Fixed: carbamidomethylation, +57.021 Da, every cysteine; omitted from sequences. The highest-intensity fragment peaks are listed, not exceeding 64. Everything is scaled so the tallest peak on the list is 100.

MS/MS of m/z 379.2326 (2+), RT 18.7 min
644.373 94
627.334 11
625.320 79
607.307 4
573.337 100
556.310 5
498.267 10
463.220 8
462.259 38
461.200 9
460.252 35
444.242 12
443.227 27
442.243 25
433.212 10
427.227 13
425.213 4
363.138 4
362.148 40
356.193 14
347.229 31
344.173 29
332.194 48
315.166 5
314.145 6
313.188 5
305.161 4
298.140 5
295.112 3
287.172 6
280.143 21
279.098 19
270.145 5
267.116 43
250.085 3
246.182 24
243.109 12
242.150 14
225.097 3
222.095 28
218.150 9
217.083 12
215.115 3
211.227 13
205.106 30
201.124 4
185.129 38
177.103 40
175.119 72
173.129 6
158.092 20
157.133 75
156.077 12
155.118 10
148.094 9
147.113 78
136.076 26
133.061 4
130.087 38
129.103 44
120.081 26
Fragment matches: {"129.103": "y1-18", "130.087": "y1-17", "147.113": "y1", "157.133": "a2", "185.129": "b2", "201.124": "y2-17", "215.115": "internal-QN-28", "218.150": "y2", "242.150": "internal-IQ", "243.109": "internal-QN", "287.172": "y5^2", "313.188": "internal-AIQ", "314.145": "internal-QNA", "315.166": "y3-17", "332.194": "y3", "356.193": "internal-IQN", "427.227": "internal-AIQN", "442.243": "y4-18", "443.227": "y4-17", "460.252": "y4", "556.310": "y5-17", "573.337": "y5", "644.373": "y6"}
Rank 1: LAIQNAK, probability 0.99
Modified residues: none | Chemical formula: C33H60N10O10 | Matched intensity: 49% | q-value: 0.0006 | Source protein: Probable transcriptional regulatory protein BruAb1_1702 (BruAb1_1702, Q57BG3) | Protein positions: 51-57 | Taxon: Brucella abortus | Precursor neutral mass: 756.451 Da

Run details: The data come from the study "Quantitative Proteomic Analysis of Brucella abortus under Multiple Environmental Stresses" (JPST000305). The sample material stems from Brucella abortus. Experimental condition: strain: 104-M; material: cells. The proteins had been digested by trypsin. Acquisition instrument: Q Exactive.